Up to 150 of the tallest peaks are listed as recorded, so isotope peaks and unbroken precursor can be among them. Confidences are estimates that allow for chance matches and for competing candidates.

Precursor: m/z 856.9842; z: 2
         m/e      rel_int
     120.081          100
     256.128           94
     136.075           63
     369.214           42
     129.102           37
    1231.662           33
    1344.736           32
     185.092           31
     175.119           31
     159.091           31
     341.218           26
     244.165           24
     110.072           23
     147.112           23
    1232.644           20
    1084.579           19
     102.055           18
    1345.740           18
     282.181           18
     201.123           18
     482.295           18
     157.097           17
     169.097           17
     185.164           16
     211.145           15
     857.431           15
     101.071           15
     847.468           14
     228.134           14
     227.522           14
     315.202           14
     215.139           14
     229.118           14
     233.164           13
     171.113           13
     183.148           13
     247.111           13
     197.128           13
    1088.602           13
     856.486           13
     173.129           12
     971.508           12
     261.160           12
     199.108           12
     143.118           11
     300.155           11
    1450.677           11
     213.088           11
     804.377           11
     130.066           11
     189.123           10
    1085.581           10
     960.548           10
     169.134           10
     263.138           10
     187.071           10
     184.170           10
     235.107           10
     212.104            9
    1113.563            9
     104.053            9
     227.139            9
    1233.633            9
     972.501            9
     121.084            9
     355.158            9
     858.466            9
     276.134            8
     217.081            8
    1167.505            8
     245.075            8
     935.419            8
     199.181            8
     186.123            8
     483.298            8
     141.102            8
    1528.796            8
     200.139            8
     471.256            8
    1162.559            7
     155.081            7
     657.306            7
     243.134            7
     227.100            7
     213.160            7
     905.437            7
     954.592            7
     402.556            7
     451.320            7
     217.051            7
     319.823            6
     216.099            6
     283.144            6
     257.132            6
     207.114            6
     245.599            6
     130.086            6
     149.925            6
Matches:
#1 SPAIIFIDEIDAIAPK (prob. 75%)
#2 SPAILFIDEIDAIAPK (prob. 25%)
Neutral mass: 1711.954 Da
Peak annotations, assuming the first: 120.081 -> immonium F, 256.128 -> b3, 369.214 -> b4, 129.102 -> y1-H2O, 1231.662 -> y11, 1344.736 -> y12, 185.092 -> b2, 341.218 -> a4, 244.165 -> y2, 147.112 -> y1, 1084.579 -> y10, 102.055 -> immonium E, 1345.740 -> y12 isotope, 282.181 -> internal PAI, 482.295 -> b5, 157.097 -> a2, 228.134 -> a3, 315.202 -> y3, 971.508 -> y9, 300.155 -> internal IDA, 1085.581 -> y10 isotope, 227.139 -> y2-NH3, 121.084 -> immonium F isotope, 483.298 -> b5 isotope, 257.132 -> b3 isotope, 130.086 -> y1-NH3

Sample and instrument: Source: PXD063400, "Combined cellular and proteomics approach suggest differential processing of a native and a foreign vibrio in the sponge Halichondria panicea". Sample conditions: organism: Halichondria panicea; material: dissociated sponge cells. Protein cleavage by trypsin. Recorded with HCD fragmentation (instrument: Q Exactive Plus).